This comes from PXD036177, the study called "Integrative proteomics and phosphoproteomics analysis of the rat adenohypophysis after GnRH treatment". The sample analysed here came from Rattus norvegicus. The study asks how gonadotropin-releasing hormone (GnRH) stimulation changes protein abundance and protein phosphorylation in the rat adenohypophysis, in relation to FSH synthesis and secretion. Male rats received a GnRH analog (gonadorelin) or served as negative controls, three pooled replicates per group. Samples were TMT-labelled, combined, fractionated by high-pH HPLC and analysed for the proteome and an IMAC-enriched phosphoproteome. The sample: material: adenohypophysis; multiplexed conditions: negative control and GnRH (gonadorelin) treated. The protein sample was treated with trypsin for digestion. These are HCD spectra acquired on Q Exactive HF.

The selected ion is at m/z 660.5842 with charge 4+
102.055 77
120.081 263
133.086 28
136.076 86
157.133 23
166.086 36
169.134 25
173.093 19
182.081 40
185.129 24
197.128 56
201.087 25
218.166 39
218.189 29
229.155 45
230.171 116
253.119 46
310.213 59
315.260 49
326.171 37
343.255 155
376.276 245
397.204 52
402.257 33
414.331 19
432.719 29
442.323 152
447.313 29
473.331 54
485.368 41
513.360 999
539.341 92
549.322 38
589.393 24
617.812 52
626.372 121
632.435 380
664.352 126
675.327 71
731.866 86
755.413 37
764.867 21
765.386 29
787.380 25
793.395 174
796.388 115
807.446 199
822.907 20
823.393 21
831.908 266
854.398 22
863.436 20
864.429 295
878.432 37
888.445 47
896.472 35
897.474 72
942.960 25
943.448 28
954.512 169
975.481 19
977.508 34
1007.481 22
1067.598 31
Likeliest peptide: (tmt)-TAFDEAIAELDTLNEESYK(tmt) + a sodium ion in place of a proton (+21.982 Da) (site open)
Conf.: 90%
Measured neutral mass: 2638.308 Da
Interpreted peaks: 376.276 y1 | 539.341 y2 | 626.372 y3 | 755.413 y4 | 675.327 y9^2 | 731.866 y10^2 | 796.388 y11^2 | 831.908 y12^2 | 888.445 y13^2 | 402.257 b2 | 549.322 b3 | 664.352 b4 | 793.395 b5 | 864.429 b6 | 977.508 b7 | 787.380 y11-H2O^2 | 822.907 y12-H2O^2 | 823.393 y12-NH3^2 | 102.055 imm. E | 120.081 imm. F | 136.076 imm. Y | 230.171 tag ion